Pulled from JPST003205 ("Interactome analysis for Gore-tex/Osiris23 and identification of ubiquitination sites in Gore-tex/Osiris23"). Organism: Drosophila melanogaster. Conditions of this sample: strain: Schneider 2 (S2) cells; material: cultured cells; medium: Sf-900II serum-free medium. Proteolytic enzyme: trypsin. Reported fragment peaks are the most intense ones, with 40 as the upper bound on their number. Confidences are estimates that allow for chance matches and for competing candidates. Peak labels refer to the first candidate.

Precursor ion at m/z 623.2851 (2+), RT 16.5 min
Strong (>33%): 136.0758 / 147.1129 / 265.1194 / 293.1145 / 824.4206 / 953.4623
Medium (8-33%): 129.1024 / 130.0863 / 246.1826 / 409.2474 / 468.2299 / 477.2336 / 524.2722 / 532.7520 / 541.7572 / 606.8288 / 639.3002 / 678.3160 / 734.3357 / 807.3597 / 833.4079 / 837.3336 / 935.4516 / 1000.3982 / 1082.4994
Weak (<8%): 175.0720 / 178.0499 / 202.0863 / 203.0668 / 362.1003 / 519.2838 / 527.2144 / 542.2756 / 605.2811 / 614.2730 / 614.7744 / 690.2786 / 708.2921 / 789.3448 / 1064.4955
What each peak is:
147.1129	y1 +K
246.1826	y2 +V
824.4206	y7
953.4623	y8 +E
477.2336	y8(2+)
1082.4994	y9 +E
541.7572	y9(2+)
293.1145	b2 +YE
1000.3982	b8
129.1024	y1-H2O
130.0863	y1-NH3
935.4516	y8-H2O
468.2299	y8-H2O(2+)
1064.4955	y9-H2O
532.7520	y9-H2O(2+)
265.1194	a2
614.7744	prec-NH3(2+)
136.0758	immonium Y
Best candidate: YEEEFSNTVK
Confidence: confident, 99%
Close rivals: n/a
Monoisotopic mass: 1244.5561 Da; Matched intensity: 73%; Cleavages seen: 5 of 9; Protein: Trichohyalin (CG12584, A8JQT2); Location: 59-68; Measured neutral mass: 1244.556 Da